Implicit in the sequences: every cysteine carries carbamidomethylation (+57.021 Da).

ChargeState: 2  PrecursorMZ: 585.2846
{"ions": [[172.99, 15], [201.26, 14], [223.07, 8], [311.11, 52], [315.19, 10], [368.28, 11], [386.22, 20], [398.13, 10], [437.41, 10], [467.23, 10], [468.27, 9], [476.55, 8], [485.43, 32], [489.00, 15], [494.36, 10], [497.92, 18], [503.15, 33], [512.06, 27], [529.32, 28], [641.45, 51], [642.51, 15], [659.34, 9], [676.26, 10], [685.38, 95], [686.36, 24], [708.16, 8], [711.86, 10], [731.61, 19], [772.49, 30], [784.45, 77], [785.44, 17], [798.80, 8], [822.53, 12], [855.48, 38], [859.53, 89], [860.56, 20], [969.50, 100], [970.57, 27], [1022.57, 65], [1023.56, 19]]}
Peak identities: y2 +YE 311.11; y3 +S 398.13; y4 +M 529.32; y5 +R 685.38; y6 +V 784.45; y7 +A 855.48; y8 +N 969.50; b2 +SL 201.26; b3 +N 315.19; b4 +A 386.22; b6 +VR 641.45; b7 +M 772.49; b8 +S 859.53; b9 +Y 1022.57; b9^2 512.06; y8-H2O^2 476.55; b4-H2O 368.28; b5 or y8^2 485.43; b6 isotope 642.51; y5 isotope 686.36; y6 isotope 785.44; b8 isotope 860.56; y8 isotope 970.57; b9 isotope 1023.56
Rank 1: SLNAVRMSYE (99%)
PTMs: none | Chemical formula: C49H80N14O17S | Theoretical neutral mass: 1168.5547 Da | Intensity explained: 81% | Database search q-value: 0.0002 | Protein: Enolase 1-1 (eno101, P40370) | Position in protein: 355-364 | Organism: Schizosaccharomyces pombe | Neutral mass: 1168.555 Da

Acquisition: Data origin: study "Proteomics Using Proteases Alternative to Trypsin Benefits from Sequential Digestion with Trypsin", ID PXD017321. Derived from Schizosaccharomyces pombe OY26. Sample conditions: strain: oy26; material: whole cell lysate; extract: in-gel digest with GluC. Protein digestion was performed with Glu-C. Run on LTQ Orbitrap Elite, fragmented with CID. The fragment scans are low resolution (about ±0.5 m/z).